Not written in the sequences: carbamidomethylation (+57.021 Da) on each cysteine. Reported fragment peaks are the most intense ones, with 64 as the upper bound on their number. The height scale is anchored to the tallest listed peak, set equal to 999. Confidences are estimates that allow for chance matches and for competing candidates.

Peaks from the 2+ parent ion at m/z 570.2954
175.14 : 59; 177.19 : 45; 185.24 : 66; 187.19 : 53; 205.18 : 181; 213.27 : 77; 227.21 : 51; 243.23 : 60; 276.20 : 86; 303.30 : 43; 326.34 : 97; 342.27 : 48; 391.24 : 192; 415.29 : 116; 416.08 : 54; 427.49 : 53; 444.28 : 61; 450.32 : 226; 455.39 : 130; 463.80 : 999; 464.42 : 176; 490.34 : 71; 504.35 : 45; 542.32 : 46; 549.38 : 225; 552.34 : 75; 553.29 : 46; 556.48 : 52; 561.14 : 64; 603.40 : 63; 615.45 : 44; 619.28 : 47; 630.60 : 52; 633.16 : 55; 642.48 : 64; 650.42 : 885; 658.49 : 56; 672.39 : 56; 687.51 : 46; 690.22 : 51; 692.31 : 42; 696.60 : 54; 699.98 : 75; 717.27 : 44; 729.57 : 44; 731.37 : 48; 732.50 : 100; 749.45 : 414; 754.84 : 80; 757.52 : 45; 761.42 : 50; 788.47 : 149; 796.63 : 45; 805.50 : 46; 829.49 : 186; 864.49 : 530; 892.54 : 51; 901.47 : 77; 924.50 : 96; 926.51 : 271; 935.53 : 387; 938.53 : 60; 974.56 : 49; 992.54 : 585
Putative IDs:
1. FGADVTVFQR, very high, 99%
PTMs: none | Mass error: -0.8 ppm | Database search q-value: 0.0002 | Residues whose order the peaks leave open: none
Annotated peaks: y1 (175.14) | a2 (177.19) | b2-H2O (187.19) | b2 (205.18) | b3 (276.20) | y2 (303.30) | b4 (391.24) | y3 (450.32) | b5 (490.34) | y4 (549.38) | y5 (650.42) | b7-H2O (672.39) | y6-NH3 (732.50) | y6 (749.45) | y7 (864.49) | y8 (935.53) | y9-H2O (974.56) | y9 (992.54)

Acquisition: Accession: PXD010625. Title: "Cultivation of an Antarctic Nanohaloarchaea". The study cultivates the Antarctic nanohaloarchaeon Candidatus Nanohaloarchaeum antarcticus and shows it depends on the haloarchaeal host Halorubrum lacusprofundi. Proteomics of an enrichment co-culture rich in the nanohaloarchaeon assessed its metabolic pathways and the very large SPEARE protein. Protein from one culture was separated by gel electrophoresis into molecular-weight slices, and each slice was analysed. Recorded for this sample: run type: fraction series; organism: Candidatus Nanohaloarchaeum antarcticus with Halorubrum lacusprofundi (enrichment co-culture); material: cells (whole cell protein extract); extract: SDS-PAGE gel slice, in-gel trypsin digest; fraction: gel slice 52-95 kDa. Digestion was done with trypsin. Measured on Orbitrap Fusion Lumos. Low-resolution MS/MS; allow 0.5 m/z on fragment masses.